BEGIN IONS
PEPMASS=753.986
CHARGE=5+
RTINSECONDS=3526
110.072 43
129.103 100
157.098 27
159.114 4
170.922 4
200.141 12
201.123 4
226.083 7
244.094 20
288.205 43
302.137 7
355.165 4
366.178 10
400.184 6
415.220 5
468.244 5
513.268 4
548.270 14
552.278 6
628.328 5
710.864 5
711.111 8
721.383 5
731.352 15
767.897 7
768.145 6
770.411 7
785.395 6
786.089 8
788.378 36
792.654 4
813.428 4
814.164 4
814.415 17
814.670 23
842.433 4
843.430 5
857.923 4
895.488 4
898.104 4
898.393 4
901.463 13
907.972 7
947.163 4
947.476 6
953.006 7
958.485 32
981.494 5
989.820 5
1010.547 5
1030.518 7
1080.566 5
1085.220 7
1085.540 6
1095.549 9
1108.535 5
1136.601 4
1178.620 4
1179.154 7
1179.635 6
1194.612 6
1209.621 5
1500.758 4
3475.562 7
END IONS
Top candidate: GVENISVDIHC(cam)GEPLQIDHLVFVVHGIGPAC(cam)DLR
Chance of being right: 90%
Modifications: carbamidomethylation on C11 and carbamidomethylation on C31
Molecular formula: C165H261N47O50S2
Backbone bonds with an ion: 14 of 33
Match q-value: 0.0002
Neutral mass: 3764.894 Da
Residues whose order the peaks leave open: G1-V2, E3-N4, S6-E13, P14-I17, H19-L20, V21-V23, P29-D32, L33-R34
Fragment matches: {"129.103": "a2", "110.072": "imm H", "288.205": "y2", "788.378": "y7", "958.485": "y9", "157.098": "b2", "244.094": "internal EN", "731.352": "y6", "548.270": "y10(2+)", "901.463": "y8", "366.178": "y6(2+)", "1095.549": "y10", "786.089": "y21(3+)", "770.411": "y14(2+)", "226.083": "internal EN-18", "302.137": "internal SVD", "1085.220": "y29(3+)", "953.006": "y17(2+)", "400.184": "b4", "1194.612": "y11", "468.244": "internal EPLQ", "415.220": "internal ISVD", "895.488": "y16(2+)", "513.268": "b5", "201.123": "internal IS"}

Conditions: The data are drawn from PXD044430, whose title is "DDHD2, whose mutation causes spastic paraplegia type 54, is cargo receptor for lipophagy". Derived from Homo sapiens. Conditions of this sample: strain: 293T; material: cell lysate; genotype: FLAG-DDHD2 overexpression; treatment: oleic acid; extract: anti-FLAG immunoprecipitation. The protein sample was treated with trypsin for digestion. Mass spectrometer Orbitrap Fusion Lumos, fragmentation HCD.